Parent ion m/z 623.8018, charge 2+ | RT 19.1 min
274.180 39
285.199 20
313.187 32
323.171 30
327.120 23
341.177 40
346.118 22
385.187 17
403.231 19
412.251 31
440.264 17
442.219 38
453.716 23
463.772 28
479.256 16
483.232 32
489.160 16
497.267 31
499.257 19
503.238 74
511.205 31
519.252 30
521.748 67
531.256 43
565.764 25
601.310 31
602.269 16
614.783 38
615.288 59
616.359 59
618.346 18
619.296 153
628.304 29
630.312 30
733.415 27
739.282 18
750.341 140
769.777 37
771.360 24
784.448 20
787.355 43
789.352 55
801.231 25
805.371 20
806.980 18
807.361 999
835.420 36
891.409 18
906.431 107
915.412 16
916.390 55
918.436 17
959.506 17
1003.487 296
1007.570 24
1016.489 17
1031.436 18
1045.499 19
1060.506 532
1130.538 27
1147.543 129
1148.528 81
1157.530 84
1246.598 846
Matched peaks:
y3	403.231
y5	619.296
y6	750.341
y7	807.361
y8	906.431
y8^2	453.716
y9	1003.487
y10	1060.506
y11	1147.543
b4	341.177
b6	497.267
b7	628.304
y5-17	602.269
y7-18	789.352
y10-18^2	521.748
y11-17^2	565.764
b4-18	323.171
b6-18	479.256
a4	313.187
prec-17^2	615.288
prec	1246.598
int PVGM	385.187
Suggested sequence: VSGPVGMTDEVR, almost certain
Modified residues: none | Molecular formula: C51H87N15O19S | Calculated mass: 1245.6023 Da | Precursor mass error: -10.7 ppm | Cleavages seen: 8 of 11 | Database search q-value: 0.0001 | Order taken from the database: T8-D9, E10-R12

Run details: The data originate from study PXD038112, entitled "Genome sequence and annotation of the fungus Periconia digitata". Sample organism: Periconia digitata. Recorded for this sample: strain: Y3 (CNCM I-4278); material: mycelium. The digestion used trypsin. Spectra were acquired on timsTOF Pro.